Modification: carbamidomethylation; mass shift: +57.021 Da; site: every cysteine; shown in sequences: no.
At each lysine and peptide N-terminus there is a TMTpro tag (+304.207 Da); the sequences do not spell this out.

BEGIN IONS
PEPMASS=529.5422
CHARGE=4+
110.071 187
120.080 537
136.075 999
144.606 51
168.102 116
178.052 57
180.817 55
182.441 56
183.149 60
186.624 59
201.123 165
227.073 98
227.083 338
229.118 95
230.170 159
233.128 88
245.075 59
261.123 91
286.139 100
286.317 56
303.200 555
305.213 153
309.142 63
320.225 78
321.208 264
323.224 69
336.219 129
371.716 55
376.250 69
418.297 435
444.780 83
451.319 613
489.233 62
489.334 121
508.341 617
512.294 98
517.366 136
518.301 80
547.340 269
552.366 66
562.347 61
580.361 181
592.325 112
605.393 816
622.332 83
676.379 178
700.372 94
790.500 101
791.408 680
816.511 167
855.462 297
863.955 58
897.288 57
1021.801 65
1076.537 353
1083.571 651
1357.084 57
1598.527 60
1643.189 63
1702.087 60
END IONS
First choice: IEEDLGDIASYPGK
Est. probability: 99%
Matched intensity: 54%; Bond coverage: 8 of 13; Order taken from the database: L5-D7, I8-Y11
Fragment assignments:
mz,ion
136.075,immonium Y
201.123,int(DL-28)
229.118,int(DL)
233.128,int(YP-28)
245.075,int(ED)
261.123,int(YP)
286.139,int(DLG)
303.200,y3(2+)
305.213,intact tag
418.297,b1
451.319,y1
508.341,y2
547.340,b2
605.393,y3
676.379,b3
791.408,b4
1076.537,b7

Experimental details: Digestion: trypsin. The spectra were recorded on Orbitrap Exploris 480. Fragment m/z values are singly charged equivalents where a charge could be assigned, and as recorded otherwise.